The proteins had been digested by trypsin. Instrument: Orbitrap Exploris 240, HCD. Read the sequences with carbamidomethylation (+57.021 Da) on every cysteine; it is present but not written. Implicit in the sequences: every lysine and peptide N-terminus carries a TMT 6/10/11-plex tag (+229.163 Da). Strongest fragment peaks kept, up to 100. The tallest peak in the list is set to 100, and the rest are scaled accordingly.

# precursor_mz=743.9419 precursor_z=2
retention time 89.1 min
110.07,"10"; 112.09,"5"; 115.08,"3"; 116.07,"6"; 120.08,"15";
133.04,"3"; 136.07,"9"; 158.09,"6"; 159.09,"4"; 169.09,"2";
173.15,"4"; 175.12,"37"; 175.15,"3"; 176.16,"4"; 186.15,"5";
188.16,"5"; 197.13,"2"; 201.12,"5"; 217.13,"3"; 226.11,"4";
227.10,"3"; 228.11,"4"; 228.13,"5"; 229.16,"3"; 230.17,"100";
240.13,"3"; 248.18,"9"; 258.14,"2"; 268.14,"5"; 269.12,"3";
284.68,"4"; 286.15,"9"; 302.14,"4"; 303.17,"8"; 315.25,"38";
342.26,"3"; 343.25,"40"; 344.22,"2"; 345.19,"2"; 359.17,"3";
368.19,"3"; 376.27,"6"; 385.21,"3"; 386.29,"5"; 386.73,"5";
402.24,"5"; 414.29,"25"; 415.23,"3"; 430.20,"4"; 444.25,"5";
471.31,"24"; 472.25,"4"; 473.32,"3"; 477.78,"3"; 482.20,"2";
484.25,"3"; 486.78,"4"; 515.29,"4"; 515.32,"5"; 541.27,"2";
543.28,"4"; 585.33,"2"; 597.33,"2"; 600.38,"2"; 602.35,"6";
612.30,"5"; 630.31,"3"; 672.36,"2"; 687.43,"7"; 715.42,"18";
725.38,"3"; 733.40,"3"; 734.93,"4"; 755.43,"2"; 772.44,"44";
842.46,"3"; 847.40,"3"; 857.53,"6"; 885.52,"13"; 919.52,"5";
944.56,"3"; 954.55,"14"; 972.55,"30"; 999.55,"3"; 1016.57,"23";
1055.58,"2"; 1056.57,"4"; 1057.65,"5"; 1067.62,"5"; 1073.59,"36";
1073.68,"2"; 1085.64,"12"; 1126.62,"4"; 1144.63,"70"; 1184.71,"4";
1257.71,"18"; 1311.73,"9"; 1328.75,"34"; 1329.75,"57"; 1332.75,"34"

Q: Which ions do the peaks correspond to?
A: 175.12 (y1 +R), 303.17 (y2 +Q), 402.24 (y3 +V), 515.32 (y4 +L), 602.35 (y5 +S), 919.52 (y8 +FGL), 1016.57 (y9 +P), 1073.59 (y10 +G), 1144.63 (y11 +A), 343.25 (b1 +I), 414.29 (b2 +A), 471.31 (b3 +G), 715.42 (b5 +PF), 772.44 (b6 +G), 885.52 (b7 +L), 972.55 (b8 +S), 1085.64 (b9 +L), 1184.71 (b10 +V), 158.09 (y1-NH3), 286.15 (y2-NH3), 385.21 (y3-NH3), 585.33 (y5-NH3), 755.43 (y7-NH3), 999.55 (y9-NH3), 1055.58 (y10-H2O), 1056.57 (y10-NH3), 1126.62 (y11-H2O), 954.55 (b8-H2O), 1067.62 (b9-H2O), 315.25 (a1), 386.29 (a2), 687.43 (a5), 857.53 (a7), 944.56 (a8), 1057.65 (a9), 734.93 (precursor-H2O^2), 201.12 (internal-LS), 226.11 (internal-AGP), 228.13 (internal-VQ), 240.13 (internal-GLS-H2O), 258.14 (internal-GLS), 302.14 (internal-GPF), 359.17 (internal-GPFG), 415.23 (internal-PFGL), 112.09 (immonium R-NH3), 120.08 (immonium F), 230.17 (whole tag)

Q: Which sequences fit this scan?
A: IAGPFGLSLVQR
Confidence: 99%

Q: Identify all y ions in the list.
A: y1, y2, y3, y4, y5, y8, y9, y10 and y11.

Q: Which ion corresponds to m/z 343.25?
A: The ion observed at m/z 343.25 is b1. It represents the first residue (I), charge 1+.